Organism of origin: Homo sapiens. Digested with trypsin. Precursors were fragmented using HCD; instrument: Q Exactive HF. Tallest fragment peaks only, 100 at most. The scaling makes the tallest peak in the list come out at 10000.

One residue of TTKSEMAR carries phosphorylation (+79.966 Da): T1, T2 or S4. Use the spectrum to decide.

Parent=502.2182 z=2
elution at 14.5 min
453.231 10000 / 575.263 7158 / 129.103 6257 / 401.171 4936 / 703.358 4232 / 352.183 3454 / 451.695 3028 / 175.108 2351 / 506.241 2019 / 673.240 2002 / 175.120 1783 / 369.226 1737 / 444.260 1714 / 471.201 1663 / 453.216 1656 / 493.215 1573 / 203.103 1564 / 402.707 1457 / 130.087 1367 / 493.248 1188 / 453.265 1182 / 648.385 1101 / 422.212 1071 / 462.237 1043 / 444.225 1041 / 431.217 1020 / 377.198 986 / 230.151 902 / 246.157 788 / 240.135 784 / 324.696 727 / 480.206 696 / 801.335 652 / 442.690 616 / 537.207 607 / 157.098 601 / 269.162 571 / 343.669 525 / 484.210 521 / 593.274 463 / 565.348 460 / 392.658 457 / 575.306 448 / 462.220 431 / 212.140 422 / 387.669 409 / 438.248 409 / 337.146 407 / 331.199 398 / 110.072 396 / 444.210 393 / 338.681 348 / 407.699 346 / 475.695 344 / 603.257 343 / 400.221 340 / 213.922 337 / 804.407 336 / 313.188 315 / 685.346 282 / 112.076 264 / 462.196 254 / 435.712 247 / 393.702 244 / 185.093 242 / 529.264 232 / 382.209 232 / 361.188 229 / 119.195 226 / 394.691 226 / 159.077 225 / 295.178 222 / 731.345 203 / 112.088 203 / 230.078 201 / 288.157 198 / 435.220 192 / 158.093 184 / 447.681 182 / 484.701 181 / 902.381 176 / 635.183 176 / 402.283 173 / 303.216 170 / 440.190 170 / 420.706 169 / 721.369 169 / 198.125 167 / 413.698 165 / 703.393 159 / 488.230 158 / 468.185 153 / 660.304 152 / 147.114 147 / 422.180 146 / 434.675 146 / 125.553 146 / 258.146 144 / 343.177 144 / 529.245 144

The modified site is S4, giving TTKS(ph)EMAR. On the basis of b2 at 203.103, y6²⁺ at 401.171 and y5 at 673.240, the site that fits is S4, not T2. On the basis of y6²⁺ at 401.171, y7²⁺ at 451.695 and y5 at 673.240, the site that fits is S4, not T1.

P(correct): 99%
Fragment matches:
- 453.231: prec-H3PO4²⁺
- 575.263: y5-H3PO4
- 401.171: y6²⁺
- 703.358: y6-H3PO4
- 352.183: y6-H3PO4²⁺
- 451.695: y7²⁺
- 175.108: a2
- 506.241: y4
- 673.240: y5
- 175.120: y1
- 493.215: prec-H2O²⁺
- 203.103: b2
- 402.707: y7-H3PO4²⁺
- 377.198: y3
- 230.151: int. TK
- 246.157: y2
- 801.335: y6
- 442.690: y7-H2O²⁺
- 392.658: y6-NH3²⁺
- 212.140: int. TK-H2O
- 331.199: b3
- 400.221: b4-H3PO4
- 804.407: y7-H3PO4
- 313.188: b3-H2O
- 185.093: b2-H2O
- 529.264: b5-H3PO4
- 731.345: b7-H3PO4
- 112.088: immonium R-NH3
- 158.093: y1-NH3
- 902.381: y7
- 488.230: y4-H2O
- 660.304: b6-H3PO4